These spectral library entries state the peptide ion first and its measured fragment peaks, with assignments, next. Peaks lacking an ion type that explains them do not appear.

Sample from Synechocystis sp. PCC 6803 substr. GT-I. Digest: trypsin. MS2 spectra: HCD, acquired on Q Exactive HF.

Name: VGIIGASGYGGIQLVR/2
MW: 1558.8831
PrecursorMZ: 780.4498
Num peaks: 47
136.076 2 imm(Y)
143.118 3 GI-CO internal
157.097 3 b2
159.077 2 AS internal
171.113 7 GI internal
175.119 11 y1
199.181 5 II-CO internal
216.098 1 GAS internal
227.175 2 II internal
228.134 1 GGI internal
242.150 4 IQ internal
242.186 3 a3
270.181 51 b3
273.120 1 GASG internal
274.188 4 y2
284.197 4 GII internal
299.172 5 GIQ internal
329.182 2 IGAS internal
341.219 4 QLV internal
355.270 10 a4
370.245 7 y3-NH3
383.265 4 b4
387.271 4 y3
412.256 5 GIQL internal
412.292 5 a5
440.287 2 b5
483.330 4 a6
511.324 3 b6
515.331 6 y4
580.349 1 b7-H2O
598.357 1 b7
628.416 2 y5
636.858 2 y13-H2O(2+)
637.362 3 b8-H2O
645.862 6 y13(2+)
685.436 7 y6
742.457 31 y7
771.443 2 p-H2O(2+)
905.522 15 y8
962.542 39 y9
1031.561 2 y10-H2O
1032.550 2 y10-NH3
1049.574 54 y10
1120.615 25 y11
1159.622 4 y12-H2O
1177.634 100 y12
1290.719 17 y13
Est. probability: 99%

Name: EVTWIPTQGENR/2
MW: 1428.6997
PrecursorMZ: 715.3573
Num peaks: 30
101.072 2 imm(Q)
159.092 10 imm(W)
175.119 5 y1
201.124 8 a2
211.108 2 b2-H2O
229.118 7 b2
260.140 4 TW-CO internal
270.123 2 TW-H2O internal
272.175 3 WI-CO internal
288.134 16 TW internal
289.162 3 y2
300.171 1 WI internal
312.155 10 b3-H2O
330.166 10 b3
401.193 2 y7(2+)
401.219 2 TWI internal
457.738 1 y8(2+)
475.226 2 y4
488.251 5 a4
498.235 14 b4-H2O
516.246 5 b4
603.286 1 y5
611.321 2 b5-H2O
704.330 2 y6
783.372 2 y7-H2O
784.361 4 y7-NH3
801.386 100 y7
914.470 15 y8
1100.548 7 y9
1201.597 5 y10
Est. probability: 99%

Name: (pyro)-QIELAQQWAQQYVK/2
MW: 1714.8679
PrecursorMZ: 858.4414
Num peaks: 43
129.102 7 y1-H2O
130.086 17 y1-NH3
136.076 5 imm(Y)
147.113 38 y1
159.092 5 imm(W)
185.129 5 LA internal
197.129 25 a2
200.103 15 AQ internal
215.139 4 IE-CO internal
225.124 31 b2
243.134 15 IE internal
246.181 19 y2
257.125 17 QQ internal
313.187 7 LAQ internal
326.171 9 a3
328.162 17 AQQ internal
354.166 99 b3
386.182 4 QWA internal
409.244 27 y3
439.255 32 a4
449.240 5 b4-H2O
467.250 100 b4
491.224 6 AQQY internal
514.242 9 AQQW internal
519.293 5 y4-H2O
520.276 11 b5-H2O
537.303 26 y4
538.287 51 b5
648.335 11 b6-H2O
665.361 29 y5
719.373 5 y6-NH3
736.399 61 y6
794.405 19 b7
905.447 5 y7-NH3
922.478 79 y7
980.485 20 b8
1033.511 31 b9-H2O
1050.537 47 y8
1161.571 26 b10-H2O
1178.596 45 y9
1232.608 10 y10-NH3
1249.633 39 y10
1345.684 5 y11-NH3
Est. probability: 99%

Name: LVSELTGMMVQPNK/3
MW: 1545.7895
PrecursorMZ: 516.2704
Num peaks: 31
129.102 13 y1-H2O
130.087 4 y1-NH3
147.113 10 y1
185.165 48 a2
213.160 20 b2
244.129 4 y2-NH3
254.150 6 LTG-H2O internal
261.156 12 y2
272.161 3 LTG internal
290.116 3 TGM internal
330.166 11 SEL internal
340.163 4 QPN internal
340.199 6 y3-H2O
341.182 10 y3-NH3
358.208 100 y3
359.174 3 MVQ internal
411.224 5 b4-H2O
429.235 7 b4
431.213 4 SELT internal
468.257 18 y4-H2O
469.239 30 y4-NH3
486.267 12 y4
510.266 5 p-H2O(3+)
585.336 33 y5
682.377 9 b7-H2O
700.388 9 b7
716.376 37 y6
813.419 4 b8-H2O
847.415 6 y7
904.439 16 y8
1005.486 9 y9
Est. probability: 99%